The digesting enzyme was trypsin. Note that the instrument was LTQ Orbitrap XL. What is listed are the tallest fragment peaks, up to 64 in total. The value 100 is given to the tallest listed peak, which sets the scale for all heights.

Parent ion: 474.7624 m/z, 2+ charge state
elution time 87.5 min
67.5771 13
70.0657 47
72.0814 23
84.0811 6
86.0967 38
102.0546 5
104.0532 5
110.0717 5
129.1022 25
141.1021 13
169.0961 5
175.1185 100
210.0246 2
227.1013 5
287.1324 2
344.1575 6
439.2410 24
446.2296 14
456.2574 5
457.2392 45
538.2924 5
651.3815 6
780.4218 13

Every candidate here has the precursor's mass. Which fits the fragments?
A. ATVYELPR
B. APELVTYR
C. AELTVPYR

B, sequence APELVTYR. Number of matched b and y ions: 2 for A, 6 for B and 2 for C.

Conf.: 0.99
Annotated peaks:
175.1185  y1
538.2924  y4
651.3815  y5
780.4218  y6
439.2410  y7^2
169.0961  b2
141.1021  a2
227.1013  internal-PE
70.0657  immonium P
72.0814  immonium V
86.0967  immonium L/I
102.0546  immonium E